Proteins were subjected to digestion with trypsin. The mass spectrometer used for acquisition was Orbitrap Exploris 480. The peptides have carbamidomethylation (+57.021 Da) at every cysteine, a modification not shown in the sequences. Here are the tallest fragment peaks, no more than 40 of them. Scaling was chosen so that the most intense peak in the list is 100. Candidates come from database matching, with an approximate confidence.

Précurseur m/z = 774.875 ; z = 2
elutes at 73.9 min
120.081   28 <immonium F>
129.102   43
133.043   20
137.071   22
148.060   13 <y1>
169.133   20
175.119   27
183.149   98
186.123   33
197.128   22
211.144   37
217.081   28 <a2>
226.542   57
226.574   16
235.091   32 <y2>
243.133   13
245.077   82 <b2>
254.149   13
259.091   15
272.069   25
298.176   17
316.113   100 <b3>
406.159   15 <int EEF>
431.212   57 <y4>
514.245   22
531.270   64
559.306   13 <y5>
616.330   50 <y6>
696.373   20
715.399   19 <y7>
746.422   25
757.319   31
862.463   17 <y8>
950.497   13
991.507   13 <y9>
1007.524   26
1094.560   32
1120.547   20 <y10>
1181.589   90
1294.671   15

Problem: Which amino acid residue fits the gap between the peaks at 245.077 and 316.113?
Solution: Gap of 71.036 observed, consistent with residue mass 71.037 for alanine (A).

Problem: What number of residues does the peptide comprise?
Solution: Its length is 14 residues.

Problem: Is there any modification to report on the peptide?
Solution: The answer is no.

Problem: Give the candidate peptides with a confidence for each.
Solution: DEALEEFVGKPVSE (very strong)